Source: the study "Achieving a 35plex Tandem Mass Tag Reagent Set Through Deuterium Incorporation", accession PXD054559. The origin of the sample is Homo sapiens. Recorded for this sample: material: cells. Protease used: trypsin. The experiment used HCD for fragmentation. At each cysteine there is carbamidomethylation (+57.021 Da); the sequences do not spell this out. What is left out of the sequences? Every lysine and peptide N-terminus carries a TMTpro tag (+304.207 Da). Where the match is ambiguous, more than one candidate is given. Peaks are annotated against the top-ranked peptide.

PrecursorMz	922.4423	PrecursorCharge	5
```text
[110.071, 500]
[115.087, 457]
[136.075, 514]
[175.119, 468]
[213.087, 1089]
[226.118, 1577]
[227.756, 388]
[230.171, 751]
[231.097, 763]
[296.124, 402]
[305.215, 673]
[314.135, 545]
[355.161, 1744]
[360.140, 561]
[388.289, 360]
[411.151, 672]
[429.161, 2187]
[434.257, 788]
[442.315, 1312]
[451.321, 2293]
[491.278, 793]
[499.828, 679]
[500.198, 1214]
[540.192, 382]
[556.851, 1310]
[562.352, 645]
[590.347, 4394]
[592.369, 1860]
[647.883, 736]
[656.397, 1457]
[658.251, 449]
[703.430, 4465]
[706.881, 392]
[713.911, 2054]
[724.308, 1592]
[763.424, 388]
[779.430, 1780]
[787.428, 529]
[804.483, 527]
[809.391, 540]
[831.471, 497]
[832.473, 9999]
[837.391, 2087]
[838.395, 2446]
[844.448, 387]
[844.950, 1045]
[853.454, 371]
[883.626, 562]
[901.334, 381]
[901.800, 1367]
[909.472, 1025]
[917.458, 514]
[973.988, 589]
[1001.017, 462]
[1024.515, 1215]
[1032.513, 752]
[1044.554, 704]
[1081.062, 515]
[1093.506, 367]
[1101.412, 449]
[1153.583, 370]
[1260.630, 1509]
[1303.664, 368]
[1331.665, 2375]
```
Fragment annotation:
451.32 → y1
883.63 → y2
442.32 → y2²⁺
499.83 → y3²⁺
556.85 → y4²⁺
592.37 → y5²⁺
656.40 → y6²⁺
713.91 → y7²⁺
779.43 → y8²⁺
844.95 → y9²⁺
909.47 → y10²⁺
973.99 → y11²⁺
1024.52 → y12²⁺
1081.06 → y13²⁺
434.26 → b1
491.28 → b2
590.35 → b3
703.43 → b4
832.47 → b5
1044.55 → b7
1260.63 → b9
1331.67 → b10
647.88 → y6-NH3²⁺
562.35 → a3
804.48 → a5
1303.66 → a10
213.09 → int PD
226.12 → int PQ
231.10 → int TE
296.12 → int PDT-H2O
314.14 → int PDT
355.16 → int PQE
360.14 → int TEE
429.16 → int PDTD
500.20 → int PDTDA
305.22 → tag ion
ID: EGVIEPDTDAPQEM(+15.99)GDENAEITEEMMDQANDKK
How sure: strong, 95%
Modified residues: oxidation on M14
Elemental formula: C172[13C]21H310N42[15N]6O74S3
Theoretical neutral mass: 4607.1659 Da
Precursor mass error: +2.0 ppm
Intensity explained: 75%
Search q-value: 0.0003
Protein match: Hsc70-interacting protein (ST13, P50502)
Order taken from the database: P6-D7, T8-D9, P11-E20